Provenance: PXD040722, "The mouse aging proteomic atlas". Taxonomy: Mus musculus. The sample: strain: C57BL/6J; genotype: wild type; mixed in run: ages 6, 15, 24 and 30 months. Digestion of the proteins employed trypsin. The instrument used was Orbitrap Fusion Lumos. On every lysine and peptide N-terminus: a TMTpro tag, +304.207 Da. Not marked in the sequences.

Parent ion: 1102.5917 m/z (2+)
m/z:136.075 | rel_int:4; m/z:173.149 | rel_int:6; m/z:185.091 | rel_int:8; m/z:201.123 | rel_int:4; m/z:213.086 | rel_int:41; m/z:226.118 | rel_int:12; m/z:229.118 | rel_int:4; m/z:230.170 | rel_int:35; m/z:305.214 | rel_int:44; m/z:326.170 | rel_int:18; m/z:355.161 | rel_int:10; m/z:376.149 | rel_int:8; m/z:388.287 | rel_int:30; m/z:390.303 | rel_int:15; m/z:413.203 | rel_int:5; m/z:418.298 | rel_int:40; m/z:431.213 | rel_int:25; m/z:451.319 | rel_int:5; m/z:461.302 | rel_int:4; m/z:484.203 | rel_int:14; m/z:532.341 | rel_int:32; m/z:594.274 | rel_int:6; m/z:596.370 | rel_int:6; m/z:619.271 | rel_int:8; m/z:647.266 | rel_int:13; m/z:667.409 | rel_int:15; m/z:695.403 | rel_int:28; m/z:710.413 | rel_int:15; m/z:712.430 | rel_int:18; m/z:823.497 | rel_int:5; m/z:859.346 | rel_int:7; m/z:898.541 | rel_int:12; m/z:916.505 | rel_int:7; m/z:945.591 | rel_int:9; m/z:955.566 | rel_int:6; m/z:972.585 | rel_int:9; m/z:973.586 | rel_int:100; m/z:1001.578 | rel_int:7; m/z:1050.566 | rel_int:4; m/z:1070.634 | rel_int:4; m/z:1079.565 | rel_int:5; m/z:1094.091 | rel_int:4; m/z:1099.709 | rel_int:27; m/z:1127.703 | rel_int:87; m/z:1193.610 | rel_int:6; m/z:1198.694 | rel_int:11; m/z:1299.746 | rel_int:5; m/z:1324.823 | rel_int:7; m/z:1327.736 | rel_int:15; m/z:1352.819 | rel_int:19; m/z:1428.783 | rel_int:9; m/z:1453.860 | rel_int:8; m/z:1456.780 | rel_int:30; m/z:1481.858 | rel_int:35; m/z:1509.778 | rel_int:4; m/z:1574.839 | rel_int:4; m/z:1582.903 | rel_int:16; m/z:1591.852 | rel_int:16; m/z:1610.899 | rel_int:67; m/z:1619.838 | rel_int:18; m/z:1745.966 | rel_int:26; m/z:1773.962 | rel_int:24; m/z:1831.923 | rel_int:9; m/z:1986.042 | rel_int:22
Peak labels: [(431.213, "y4"), (594.274, "y5"), (1509.778, "y10"), (418.298, "b1"), (532.341, "b2"), (695.403, "b3"), (1127.703, "b4"), (1352.819, "b6"), (1481.858, "b7"), (1610.899, "b8"), (1773.962, "b9"), (1986.042, "b11"), (201.123, "y2-18"), (413.203, "y4-18"), (390.303, "a1"), (667.409, "a3"), (1099.709, "a4"), (1324.823, "a6"), (1453.860, "a7"), (1582.903, "a8"), (1745.966, "a9"), (326.170, "internal PDL"), (355.161, "internal PQE"), (376.149, "internal YPD"), (484.203, "internal PQEE"), (647.266, "internal PQEEY"), (710.413, "internal NYK"), (136.075, "imm Y"), (305.214, "cleaved tag")]
Best match: LNYKPQEEYPDLS
Conf.: 99%
Modified residues: only the fixed ones; Formula: C88[13C]14H156N18[15N]4O31; Intensity explained: 57%; Cleavages seen: 9 of 12; Protein match: Creatine kinase M-type (Ckm, P07310); Position in protein: 12-24